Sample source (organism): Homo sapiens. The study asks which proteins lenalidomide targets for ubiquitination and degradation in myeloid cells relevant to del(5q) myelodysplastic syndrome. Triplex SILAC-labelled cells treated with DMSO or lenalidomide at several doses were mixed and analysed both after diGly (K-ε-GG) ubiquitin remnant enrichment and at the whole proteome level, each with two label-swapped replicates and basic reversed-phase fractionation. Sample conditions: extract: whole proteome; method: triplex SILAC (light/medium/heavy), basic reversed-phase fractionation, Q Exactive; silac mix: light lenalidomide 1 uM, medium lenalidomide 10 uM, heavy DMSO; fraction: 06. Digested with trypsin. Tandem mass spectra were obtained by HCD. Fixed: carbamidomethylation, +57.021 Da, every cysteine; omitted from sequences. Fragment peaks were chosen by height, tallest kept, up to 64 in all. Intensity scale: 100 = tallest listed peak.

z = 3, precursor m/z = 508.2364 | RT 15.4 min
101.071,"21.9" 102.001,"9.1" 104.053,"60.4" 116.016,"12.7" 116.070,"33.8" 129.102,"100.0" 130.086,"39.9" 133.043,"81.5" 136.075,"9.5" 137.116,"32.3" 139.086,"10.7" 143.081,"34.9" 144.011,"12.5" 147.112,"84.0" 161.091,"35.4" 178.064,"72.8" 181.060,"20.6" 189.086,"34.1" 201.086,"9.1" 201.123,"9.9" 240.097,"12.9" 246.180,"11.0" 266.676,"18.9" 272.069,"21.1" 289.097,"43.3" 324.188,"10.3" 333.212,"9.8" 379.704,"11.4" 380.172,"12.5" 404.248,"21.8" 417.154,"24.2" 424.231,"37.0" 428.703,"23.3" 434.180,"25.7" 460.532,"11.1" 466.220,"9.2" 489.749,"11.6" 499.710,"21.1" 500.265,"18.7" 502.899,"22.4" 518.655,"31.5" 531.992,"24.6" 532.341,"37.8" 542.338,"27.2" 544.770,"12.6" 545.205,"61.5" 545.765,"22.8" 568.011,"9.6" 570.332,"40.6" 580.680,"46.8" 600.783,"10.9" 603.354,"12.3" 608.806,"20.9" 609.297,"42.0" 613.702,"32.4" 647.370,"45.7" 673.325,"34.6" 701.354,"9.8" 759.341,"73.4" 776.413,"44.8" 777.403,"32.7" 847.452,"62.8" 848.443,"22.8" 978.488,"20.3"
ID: CQQQMAEDKASVK (confidence 99%)
Formula: C60H103N19O23S2 | Precursor error: -2.7 ppm | Explained intensity: 50% | Backbone bonds with an ion: 11 of 12 | From protein: NF-kappa-B essential modulator (IKBKG, Q9Y6K9) | Protein positions: 131-143
Annotation: [(129.102, "y1-H2O"), (147.112, "y1"), (133.043, "a1"), (847.452, "y8"), (104.053, "Imm-M"), (647.370, "y6"), (776.413, "y7"), (289.097, "b2"), (609.297, "y11-NH3++"), (130.086, "y1-NH3"), (532.341, "y5"), (424.231, "y8++"), (673.325, "y12-NH3++"), (417.154, "b3"), (101.071, "Imm-Q"), (404.248, "y4"), (272.069, "b2-NH3"), (608.806, "y11-H2O++"), (978.488, "y9"), (266.676, "y5++"), (544.770, "y10-H2O++"), (489.749, "y9++"), (379.704, "y7-H2O++"), (246.180, "y2"), (324.188, "y6++"), (333.212, "y3"), (201.086, "internal-AE")]